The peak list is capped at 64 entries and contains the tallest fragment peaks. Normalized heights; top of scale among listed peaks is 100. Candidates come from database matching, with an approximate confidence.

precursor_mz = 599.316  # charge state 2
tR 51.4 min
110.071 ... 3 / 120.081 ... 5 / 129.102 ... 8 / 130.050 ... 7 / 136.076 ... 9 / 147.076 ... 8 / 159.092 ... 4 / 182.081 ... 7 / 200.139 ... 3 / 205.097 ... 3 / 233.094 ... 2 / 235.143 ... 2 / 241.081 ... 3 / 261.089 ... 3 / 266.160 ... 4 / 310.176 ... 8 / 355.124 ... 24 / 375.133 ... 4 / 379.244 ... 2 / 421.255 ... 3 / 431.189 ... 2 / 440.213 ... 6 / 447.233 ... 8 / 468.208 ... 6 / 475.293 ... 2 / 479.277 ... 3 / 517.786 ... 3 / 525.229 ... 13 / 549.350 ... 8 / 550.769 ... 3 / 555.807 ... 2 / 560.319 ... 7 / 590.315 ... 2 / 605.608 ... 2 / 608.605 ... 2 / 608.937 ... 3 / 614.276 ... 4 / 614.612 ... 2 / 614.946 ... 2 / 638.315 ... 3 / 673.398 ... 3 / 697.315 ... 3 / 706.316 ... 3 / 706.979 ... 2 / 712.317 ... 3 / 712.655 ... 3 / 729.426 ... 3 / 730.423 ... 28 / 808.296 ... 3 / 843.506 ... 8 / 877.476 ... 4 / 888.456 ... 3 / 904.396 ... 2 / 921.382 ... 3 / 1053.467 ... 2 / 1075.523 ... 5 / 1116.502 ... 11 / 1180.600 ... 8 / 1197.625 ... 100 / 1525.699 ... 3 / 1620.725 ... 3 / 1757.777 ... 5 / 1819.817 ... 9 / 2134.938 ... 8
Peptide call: [Gln->pyro-Glu]-QENLGLLHKY [99%]
Calculated monoisotopic mass: 1196.6190 Da; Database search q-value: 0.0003; Protein match: Pleckstrin homology domain-containing family M member 2 (PLEKHM2, Q8IWE5); Protein positions: 114-123; Taxon: Homo sapiens; Neutral mass: 1196.617 Da; Order taken from the database: Q1-E2
Matched peaks: {"182.081": "y1", "310.176": "y2", "447.233": "y3", "560.319": "y4", "673.398": "y5", "730.423": "y6", "843.506": "y7", "479.277": "y8^2", "241.081": "b2", "355.124": "b3", "468.208": "b4", "525.229": "b5", "638.315": "b6", "888.456": "b8", "440.213": "a4", "590.315": "prec-18^2", "1197.625": "prec", "379.244": "int LHK", "421.255": "int GLLH", "110.071": "imm H", "136.076": "imm Y"}

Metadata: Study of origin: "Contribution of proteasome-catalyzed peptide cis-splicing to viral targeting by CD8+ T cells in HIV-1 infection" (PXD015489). The sample analysed here came from Homo sapiens. Sample details: strain: C8166; material: T cell line cells; treatment: uninfected; extract: HLA class I-bound peptides (W6/32 immunoprecipitation). Enzyme field: none; sample not digested. MS instrument: Orbitrap Fusion Lumos.